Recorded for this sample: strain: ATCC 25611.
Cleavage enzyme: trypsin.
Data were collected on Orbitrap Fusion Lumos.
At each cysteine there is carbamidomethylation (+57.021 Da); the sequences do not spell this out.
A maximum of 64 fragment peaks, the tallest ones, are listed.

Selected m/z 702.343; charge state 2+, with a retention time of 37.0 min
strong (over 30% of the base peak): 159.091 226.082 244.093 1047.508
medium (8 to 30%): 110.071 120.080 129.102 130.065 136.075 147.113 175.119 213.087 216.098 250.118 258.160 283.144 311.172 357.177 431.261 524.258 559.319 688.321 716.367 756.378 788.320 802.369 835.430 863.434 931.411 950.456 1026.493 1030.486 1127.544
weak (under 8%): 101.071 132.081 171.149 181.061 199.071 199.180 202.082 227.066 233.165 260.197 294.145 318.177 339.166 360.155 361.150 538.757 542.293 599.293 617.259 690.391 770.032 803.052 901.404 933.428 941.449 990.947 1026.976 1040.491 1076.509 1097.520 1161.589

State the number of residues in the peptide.
12 amino acid residues.

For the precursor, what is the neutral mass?
In daltons, 1402.671, from (m/z − 1.00728) × 2.

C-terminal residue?
The residue is lysine (K).

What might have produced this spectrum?
1. ENLPDFEQGNIK (99%)

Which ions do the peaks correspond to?
1047.508: y9 | 244.093: b2 | 226.082: b2-18 | 524.258: y9(2+) | 950.456: y8 | 835.430: y7 | 147.113: y1 | 213.087: internal PD | 431.261: y4 | 559.319: y5 | 120.080: imm. F | 216.098: a2 | 129.102: y1-18 | 1030.486: y9-17 | 357.177: b3 | 339.166: b3-18 | 101.071: imm. Q | 360.155: internal PDF | 617.259: internal PDFEQ | 542.293: y5-17 | 933.428: y8-17 | 227.066: b2-17 | 260.197: y2
Likely also present: NYTYFGLQNER (2+, m/z 702.83): 175.119: y1 | 716.367: y6 | 863.434: y7 | 1026.493: y8 | 1127.544: y9